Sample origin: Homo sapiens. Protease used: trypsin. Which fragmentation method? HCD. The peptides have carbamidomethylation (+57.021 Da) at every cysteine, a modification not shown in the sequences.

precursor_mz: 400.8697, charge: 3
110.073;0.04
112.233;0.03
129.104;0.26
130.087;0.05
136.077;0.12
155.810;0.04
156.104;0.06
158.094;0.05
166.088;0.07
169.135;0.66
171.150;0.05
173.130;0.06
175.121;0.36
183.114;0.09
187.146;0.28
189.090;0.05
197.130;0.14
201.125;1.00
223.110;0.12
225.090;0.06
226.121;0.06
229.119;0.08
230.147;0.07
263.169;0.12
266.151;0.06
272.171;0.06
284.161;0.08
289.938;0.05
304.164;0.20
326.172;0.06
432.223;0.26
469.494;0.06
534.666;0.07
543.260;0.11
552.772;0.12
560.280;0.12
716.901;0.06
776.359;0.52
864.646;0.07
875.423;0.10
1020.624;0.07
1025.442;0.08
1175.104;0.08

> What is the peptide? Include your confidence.
#1 DLPVSEQQER 99%

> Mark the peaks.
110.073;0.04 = unassigned
112.233;0.03 = unassigned
129.104;0.26 = unassigned
130.087;0.05 = unassigned
136.077;0.12 = unassigned
155.810;0.04 = unassigned
156.104;0.06 = unassigned
158.094;0.05 = y1-NH3
166.088;0.07 = unassigned
169.135;0.66 = int. PV-CO
171.150;0.05 = unassigned
173.130;0.06 = unassigned
175.121;0.36 = y1
183.114;0.09 = unassigned
187.146;0.28 = unassigned
189.090;0.05 = unassigned
197.130;0.14 = int. PV
201.125;1.00 = a2
223.110;0.12 = unassigned
225.090;0.06 = unassigned
226.121;0.06 = unassigned
229.119;0.08 = b2
230.147;0.07 = unassigned
263.169;0.12 = unassigned
266.151;0.06 = int. PVS-H2O
272.171;0.06 = unassigned
284.161;0.08 = int. PVS
289.938;0.05 = unassigned
304.164;0.20 = y2
326.172;0.06 = b3
432.223;0.26 = y3
469.494;0.06 = unassigned
534.666;0.07 = unassigned
543.260;0.11 = y4-NH3
552.772;0.12 = unassigned
560.280;0.12 = y4
716.901;0.06 = unassigned
776.359;0.52 = y6
864.646;0.07 = unassigned
875.423;0.10 = y7
1020.624;0.07 = unassigned
1025.442;0.08 = unassigned
1175.104;0.08 = unassigned

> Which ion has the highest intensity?
Assignment for m/z 201.125: a2, i.e. the first 2 residues (DL), charge 1+, minus CO.